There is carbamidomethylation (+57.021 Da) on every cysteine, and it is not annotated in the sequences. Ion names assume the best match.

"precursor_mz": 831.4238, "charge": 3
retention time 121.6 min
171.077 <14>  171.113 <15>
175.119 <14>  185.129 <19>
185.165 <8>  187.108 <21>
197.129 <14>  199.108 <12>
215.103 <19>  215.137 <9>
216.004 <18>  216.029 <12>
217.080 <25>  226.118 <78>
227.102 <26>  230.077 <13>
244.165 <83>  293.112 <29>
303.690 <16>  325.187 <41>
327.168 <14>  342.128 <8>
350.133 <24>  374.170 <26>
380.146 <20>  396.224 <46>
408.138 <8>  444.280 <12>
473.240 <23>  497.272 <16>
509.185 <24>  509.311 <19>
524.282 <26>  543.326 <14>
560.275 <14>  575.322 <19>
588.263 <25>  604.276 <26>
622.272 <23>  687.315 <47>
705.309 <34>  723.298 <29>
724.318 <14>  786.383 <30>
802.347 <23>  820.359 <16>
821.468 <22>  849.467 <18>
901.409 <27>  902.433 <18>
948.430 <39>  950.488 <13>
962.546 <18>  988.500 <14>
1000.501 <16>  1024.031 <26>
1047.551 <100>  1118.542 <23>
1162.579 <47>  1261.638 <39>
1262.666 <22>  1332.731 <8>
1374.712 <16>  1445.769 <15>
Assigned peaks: b2 (217.080), y2 (244.165), int PQV (325.187), int TPQ (327.168), int DPE (342.128), int PEF (374.170), b3 (380.146), int PQVA (396.224), int DYE (408.138), y4 (444.280), int PEFV (473.240), b4 (509.185), int PQVAI (509.311), y9++ (524.282), y5 (575.322), int PEFVM (604.276), b5 (622.272), b6-H2O (705.309), b7-H2O (802.347), b7 (820.359), y7 (821.468), b8 (948.430), y8 (950.488), y9 (1047.551), b10 (1118.542), y10 (1162.579), y11 (1261.638), y12 (1374.712), y13 (1445.769)
Candidate: TDYELTPQVAIVDPEFVMTVPK
Probability correct: 99%
Alternatives: none found
PTMs: none
Precursor mass error: -2.4 ppm
Explained intensity: 54%
From protein: Aldehyde-alcohol dehydrogenase (adhE, A0AAX1K2M4)
Specificity: one end was not made by the enzyme
Residues whose order the peaks leave open: T1-D2, T6-P7, F16-V17, T19-V20, P21-K22

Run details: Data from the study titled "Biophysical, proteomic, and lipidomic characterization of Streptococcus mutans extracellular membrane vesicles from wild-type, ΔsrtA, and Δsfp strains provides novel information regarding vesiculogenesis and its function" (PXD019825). Species of origin: Streptococcus mutans serotype C. Sample conditions: material: cytoplasmic membrane; medium: Terleckyj defined medium; genotype: wild type. Cleavage enzyme: trypsin. What were the spectra measured on? Q Exactive HF.